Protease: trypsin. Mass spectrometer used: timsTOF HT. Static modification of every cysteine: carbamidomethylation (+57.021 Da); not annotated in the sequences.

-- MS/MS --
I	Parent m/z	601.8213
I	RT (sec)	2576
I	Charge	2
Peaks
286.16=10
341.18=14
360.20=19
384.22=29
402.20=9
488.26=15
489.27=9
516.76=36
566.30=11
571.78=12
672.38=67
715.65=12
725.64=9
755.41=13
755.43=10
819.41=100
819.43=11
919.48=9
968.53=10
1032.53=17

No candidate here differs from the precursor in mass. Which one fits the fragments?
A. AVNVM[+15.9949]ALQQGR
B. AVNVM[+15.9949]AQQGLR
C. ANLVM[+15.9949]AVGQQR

A, sequence AVNVM[+15.9949]ALQQGR. Ion matches (b and y): 8 for A, 6 for B and 2 for C.

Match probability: 99%
Fragment annotation: y(3) = 360.20, b(4) = 384.22, y(4) = 488.26, y(9)++ = 516.76, y(10)++ = 566.30, y(6) = 672.38, y(7) = 819.41, y(9)-CH4SO = 968.53, y(9) = 1032.53